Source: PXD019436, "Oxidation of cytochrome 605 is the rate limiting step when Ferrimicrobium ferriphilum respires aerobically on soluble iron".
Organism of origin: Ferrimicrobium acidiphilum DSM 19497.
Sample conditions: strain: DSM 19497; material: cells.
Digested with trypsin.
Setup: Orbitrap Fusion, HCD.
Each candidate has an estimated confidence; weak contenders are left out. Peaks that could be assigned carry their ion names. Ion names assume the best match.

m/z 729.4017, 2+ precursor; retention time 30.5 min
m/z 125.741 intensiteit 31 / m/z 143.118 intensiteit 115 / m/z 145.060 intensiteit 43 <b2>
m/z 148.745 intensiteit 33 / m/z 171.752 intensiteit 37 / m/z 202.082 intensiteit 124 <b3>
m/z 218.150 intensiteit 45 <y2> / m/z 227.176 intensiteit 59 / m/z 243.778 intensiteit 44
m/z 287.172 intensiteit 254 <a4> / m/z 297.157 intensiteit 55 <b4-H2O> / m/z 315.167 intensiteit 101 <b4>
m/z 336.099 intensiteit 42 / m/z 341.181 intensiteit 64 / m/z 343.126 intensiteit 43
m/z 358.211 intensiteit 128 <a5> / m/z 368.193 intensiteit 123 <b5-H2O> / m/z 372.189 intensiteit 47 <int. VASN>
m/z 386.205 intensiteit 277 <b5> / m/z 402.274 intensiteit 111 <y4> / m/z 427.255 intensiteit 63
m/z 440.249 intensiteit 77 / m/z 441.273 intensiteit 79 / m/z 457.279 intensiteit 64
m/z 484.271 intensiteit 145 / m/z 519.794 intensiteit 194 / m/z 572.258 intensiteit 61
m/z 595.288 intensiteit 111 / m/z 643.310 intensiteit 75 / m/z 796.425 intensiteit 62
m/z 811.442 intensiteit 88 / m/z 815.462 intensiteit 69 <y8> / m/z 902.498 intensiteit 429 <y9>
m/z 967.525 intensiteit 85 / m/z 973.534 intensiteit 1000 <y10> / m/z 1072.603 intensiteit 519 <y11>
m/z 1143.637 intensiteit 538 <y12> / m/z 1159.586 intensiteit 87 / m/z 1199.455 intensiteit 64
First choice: SGGIAVASNDAIALAK (confident, 99%)
Chemical formula: C62H108N18O22; Monoisotopic mass: 1456.7886 Da; Error: +0.2 ppm; Share of listed intensity explained: 69%; Bond coverage: 9 of 15; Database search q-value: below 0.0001; Precursor neutral mass: 1456.789 Da